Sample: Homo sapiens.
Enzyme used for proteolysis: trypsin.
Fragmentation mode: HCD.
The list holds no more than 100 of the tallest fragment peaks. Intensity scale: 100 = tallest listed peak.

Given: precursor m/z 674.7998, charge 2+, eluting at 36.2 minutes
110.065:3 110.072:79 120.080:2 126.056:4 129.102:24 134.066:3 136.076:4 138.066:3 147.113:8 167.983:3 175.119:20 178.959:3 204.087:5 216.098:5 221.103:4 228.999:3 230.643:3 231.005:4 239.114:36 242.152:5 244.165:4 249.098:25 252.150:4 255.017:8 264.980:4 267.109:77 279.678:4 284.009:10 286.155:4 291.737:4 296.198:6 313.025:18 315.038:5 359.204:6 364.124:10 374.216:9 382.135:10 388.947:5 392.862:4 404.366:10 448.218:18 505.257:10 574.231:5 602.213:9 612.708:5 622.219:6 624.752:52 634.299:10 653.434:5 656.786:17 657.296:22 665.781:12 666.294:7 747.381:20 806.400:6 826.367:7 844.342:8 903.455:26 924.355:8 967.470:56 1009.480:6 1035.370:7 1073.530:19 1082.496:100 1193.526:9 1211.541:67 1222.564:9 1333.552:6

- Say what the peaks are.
  y1 +R: 175.119
y3 +AQ: 374.216
y4 +M: 505.257
y5 +E: 634.299
y6 +L: 747.381
y8 +GY: 967.470
y9 +D: 1082.496
y10 +E: 1211.541
b2 +HE: 267.109
b3 +D: 382.135
b7: 844.342
y2-NH3: 286.155
y10-H2O: 1193.526
b2-H2O: 249.098
b3-H2O: 364.124
a2: 239.114
precursor-NH3++: 666.294
imm H: 110.072
imm Y: 136.076

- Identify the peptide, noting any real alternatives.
  HEDGYLEMAQR 99%

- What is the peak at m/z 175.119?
  The signal at m/z 175.119 is annotated y1: the last residue (R), charge 1+.

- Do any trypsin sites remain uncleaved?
  Missed sites: 0.

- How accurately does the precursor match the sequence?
  Theoretical m/z = 674.8012, thus error = -2.0 ppm.